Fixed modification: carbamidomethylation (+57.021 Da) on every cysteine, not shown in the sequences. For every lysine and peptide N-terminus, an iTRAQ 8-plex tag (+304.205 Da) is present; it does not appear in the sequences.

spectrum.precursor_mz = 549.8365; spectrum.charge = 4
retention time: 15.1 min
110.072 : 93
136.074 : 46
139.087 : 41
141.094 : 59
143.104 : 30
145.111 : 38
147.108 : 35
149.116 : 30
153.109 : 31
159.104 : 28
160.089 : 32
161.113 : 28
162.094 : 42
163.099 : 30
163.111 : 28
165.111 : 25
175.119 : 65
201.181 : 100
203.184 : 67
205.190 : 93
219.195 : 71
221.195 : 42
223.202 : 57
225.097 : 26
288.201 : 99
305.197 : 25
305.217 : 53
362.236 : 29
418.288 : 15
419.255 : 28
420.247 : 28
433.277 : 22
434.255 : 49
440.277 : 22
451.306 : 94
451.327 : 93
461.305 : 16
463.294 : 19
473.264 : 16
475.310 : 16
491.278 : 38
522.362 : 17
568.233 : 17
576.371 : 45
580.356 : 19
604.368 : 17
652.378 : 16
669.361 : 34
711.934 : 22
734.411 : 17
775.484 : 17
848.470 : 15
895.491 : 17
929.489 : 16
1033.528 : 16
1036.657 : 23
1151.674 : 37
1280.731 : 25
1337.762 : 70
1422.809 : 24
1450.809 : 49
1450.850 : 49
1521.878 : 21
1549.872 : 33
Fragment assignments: [(434.255, "b1"), (473.264, "b2-H2O"), (491.278, "b2"), (576.371, "a3"), (604.368, "b3"), (1036.657, "b4"), (1151.674, "b5"), (1280.731, "b6"), (1337.762, "b7"), (1450.850, "b8")]
Peptide call: EGIKDEGLVVPK 50%; else EGLKDEGLVVPK 50%
Precursor neutral mass: 2195.317 Da

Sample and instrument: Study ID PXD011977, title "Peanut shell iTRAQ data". The material is from Arachis hypogaea. Recorded for this sample: run type: fraction series; material: shell; extract: high-pH reversed-phase peptide fraction; itraq channels: mixed treatment conditions. The proteins were cleaved with trypsin. Which instrument? TripleTOF 5600.